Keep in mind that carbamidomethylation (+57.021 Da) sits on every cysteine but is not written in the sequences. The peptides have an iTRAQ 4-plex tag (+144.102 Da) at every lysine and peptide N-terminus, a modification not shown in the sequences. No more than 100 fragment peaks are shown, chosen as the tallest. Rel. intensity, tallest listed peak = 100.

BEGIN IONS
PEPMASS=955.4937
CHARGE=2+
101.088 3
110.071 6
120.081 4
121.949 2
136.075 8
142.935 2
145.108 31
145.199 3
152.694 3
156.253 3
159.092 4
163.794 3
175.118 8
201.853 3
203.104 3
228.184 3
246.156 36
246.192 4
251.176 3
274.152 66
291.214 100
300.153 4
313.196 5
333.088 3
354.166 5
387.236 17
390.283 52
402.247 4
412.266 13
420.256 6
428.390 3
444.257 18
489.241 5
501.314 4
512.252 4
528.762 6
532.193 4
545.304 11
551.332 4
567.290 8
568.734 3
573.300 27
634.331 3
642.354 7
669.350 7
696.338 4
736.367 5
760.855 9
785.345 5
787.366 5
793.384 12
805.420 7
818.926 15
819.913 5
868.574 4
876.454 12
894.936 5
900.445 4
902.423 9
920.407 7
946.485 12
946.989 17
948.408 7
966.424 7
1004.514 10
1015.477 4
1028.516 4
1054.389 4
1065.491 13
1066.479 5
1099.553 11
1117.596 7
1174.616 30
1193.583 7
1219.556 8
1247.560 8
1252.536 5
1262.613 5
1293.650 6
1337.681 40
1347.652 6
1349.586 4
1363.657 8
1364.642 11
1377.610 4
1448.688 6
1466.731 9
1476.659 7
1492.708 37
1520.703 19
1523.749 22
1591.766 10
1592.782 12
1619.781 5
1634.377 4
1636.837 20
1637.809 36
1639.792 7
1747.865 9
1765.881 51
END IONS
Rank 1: ELGEYGLQAYTEVK + a sodium ion in place of a proton (+21.982 Da) (site open)
Estimated confidence: 0.90
Runners-up: none found
From protein: Aldehyde dehydrogenase, mitochondrial (Aldh2, P47738); Location: 495-508; Taxon: Mus musculus; Measured neutral mass: 1908.973 Da
Explained peaks: 136.075 Imm-Y | 145.108 cleaved tag | 246.156 a1 | 274.152 b1 | 291.214 y1 | 300.153 int(LGE) | 387.236 b2 | 390.283 y2 | 444.257 b3 | 545.304 a4 | 573.300 b4 | 642.354 y4 | 669.350 y10++ | 736.367 b5 | 793.384 b6 | 805.420 y5 | 818.926 y13++ | 876.454 y6 | 946.485 parent-H2O++ | 946.989 parent-NH3++ | 1004.514 y7 | 1117.596 y8 | 1174.616 y9 | 1337.681 y10 | 1466.731 y11 | 1492.708 a12 | 1520.703 b12 | 1523.749 y12 | 1591.766 a13 | 1592.782 a13 isotope | 1619.781 b13 | 1636.837 y13

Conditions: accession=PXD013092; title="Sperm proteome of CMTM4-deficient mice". Sample origin: Mus musculus. Recorded for this sample: material: sperm; itraq mix: Cmtm4 knockout and wild type. Peptides were generated by digestion with trypsin. The instrument in this experiment was Q Exactive.